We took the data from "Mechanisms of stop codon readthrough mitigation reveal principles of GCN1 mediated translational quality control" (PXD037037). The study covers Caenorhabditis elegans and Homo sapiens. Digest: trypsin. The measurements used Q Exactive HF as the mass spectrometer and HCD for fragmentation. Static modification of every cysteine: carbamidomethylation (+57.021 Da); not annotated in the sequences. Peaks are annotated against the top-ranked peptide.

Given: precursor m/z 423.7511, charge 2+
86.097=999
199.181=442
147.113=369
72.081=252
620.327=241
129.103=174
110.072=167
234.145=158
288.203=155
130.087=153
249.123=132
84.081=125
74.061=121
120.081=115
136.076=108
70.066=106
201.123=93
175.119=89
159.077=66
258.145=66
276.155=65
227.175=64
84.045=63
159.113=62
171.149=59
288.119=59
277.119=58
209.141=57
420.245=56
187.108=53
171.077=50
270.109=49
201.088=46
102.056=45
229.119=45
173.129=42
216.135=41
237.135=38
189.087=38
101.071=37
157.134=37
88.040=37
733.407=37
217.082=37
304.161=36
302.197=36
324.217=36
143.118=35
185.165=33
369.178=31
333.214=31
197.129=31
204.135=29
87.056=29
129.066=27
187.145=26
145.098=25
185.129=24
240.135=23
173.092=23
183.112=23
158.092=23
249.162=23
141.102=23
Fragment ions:
- y1 +K, 147.113
- y2 +S, 234.145
- y3 +V, 333.214
- y4 +S, 420.245
- y6 +AE, 620.327
- y7 +I, 733.407
- b2 +LI, 227.175
- y1-H2O, 129.103
- y1-NH3, 130.087
- y2-H2O, 216.135
- a2, 199.181
- internal IA-CO, 157.134
- internal SV-CO, 159.113
- internal AE-CO, 173.092
- internal IA, 185.129
- internal SV, 187.108
- internal ES-CO, 189.087
- internal AE, 201.088
- internal ES, 217.082
- internal AES-H2O, 270.109
- internal AES, 288.119
- Imm-V, 72.081
- Imm-E-H2O, 84.045
- Imm-K-NH3, 84.081
- Imm-L/I, 86.097
- Imm-E, 102.056
Interpretation: LIAESVSK - 98%
Mods: none | Precursor mass error: +2.1 ppm | Intensity explained: 63% | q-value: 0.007 | Protein match: Dolichol-phosphate mannosyltransferase subunit 1 (dpm-1, Q9TYJ7) | Location: 176-183 | Taxon: Caenorhabditis elegans